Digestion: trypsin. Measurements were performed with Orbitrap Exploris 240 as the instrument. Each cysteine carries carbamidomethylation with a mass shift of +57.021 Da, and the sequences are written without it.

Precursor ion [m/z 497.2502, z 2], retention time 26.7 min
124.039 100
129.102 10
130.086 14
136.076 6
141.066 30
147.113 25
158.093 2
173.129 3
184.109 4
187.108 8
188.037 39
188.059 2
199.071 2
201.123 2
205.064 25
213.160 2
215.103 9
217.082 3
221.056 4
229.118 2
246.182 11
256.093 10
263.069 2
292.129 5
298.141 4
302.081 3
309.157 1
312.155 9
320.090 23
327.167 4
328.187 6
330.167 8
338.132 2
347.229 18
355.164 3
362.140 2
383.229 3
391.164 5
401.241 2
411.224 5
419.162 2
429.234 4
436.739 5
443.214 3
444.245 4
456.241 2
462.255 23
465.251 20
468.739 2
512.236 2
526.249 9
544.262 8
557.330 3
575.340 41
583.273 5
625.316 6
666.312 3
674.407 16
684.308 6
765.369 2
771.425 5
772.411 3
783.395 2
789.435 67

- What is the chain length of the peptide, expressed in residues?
  Number of residues: 9.

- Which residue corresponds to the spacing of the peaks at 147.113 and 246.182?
  Observed difference: 99.069. Matching residue: valine (V). Residue mass: 99.068.

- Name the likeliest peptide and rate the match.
  GM[Oxidation]DVIDTVK (high)

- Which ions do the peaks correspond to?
    129.102 y1-H2O
  130.086 y1-NH3
  141.066 b2-CH4SO
  147.113 y1
  173.129 internal-TV-CO
  187.108 internal-DV-CO
  199.071 internal-DT-H2O
  201.123 internal-TV
  205.064 b2
  213.160 internal-VI
  215.103 internal-DV
  217.082 internal-DT
  229.118 internal-ID
  246.182 y2
  256.093 b3-CH4SO
  263.069 internal-M[Oxidation]D
  302.081 b3-H2O
  312.155 internal-IDT-H2O
  320.090 b3
  328.187 internal-DVI
  330.167 internal-IDT
  347.229 y3
  362.140 internal-M[Oxidation]DV
  391.164 a4
  419.162 b4
  429.234 internal-VIDT
  436.739 y8-CH4SO++
  443.214 internal-DVID
  444.245 y4-H2O
  462.255 y4
  465.251 p-CH4SO++
  468.739 y8++
  557.330 y5-H2O
  575.340 y5
  583.273 b6-CH4SO
  674.407 y6
  771.425 y7-H2O
  772.411 y7-NH3
  789.435 y7

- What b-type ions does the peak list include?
  b2, b3 and b4.

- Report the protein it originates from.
  Peroxidase (OLEA9_A024386, A0A8S0U4X4), residues 108 to 116.